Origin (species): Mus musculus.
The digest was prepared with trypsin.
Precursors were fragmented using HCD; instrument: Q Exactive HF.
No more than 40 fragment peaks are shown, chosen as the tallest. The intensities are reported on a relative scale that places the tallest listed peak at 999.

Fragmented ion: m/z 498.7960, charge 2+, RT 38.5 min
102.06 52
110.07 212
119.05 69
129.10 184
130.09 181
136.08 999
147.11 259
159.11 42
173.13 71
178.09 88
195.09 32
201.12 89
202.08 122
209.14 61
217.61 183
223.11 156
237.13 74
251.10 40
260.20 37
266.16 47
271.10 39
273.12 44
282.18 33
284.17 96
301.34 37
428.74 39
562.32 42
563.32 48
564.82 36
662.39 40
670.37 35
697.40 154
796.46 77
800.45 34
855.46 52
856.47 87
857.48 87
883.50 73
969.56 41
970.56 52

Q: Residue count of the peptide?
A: A total of 9 residues.

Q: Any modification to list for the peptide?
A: No modifications to list.

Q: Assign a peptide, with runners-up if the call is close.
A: LSVSQVVHK
Est. probability: 0.99

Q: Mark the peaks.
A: 110.07: H immonium | 129.10: y1-H2O | 130.09: y1-NH3 | 147.11: y1 | 173.13: a2 | 201.12: b2 | 266.16: y2-H2O | 282.18: b3-H2O | 284.17: y2 | 697.40: y6 | 796.46: y7 | 883.50: y8

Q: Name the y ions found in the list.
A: y1, y2, y6, y7 and y8.

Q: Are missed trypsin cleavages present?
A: It has none.

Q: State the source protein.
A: Serine protease inhibitor A3K (Serpina3k, P07759), residues 352 to 360; number of other genes with the same peptide: 1.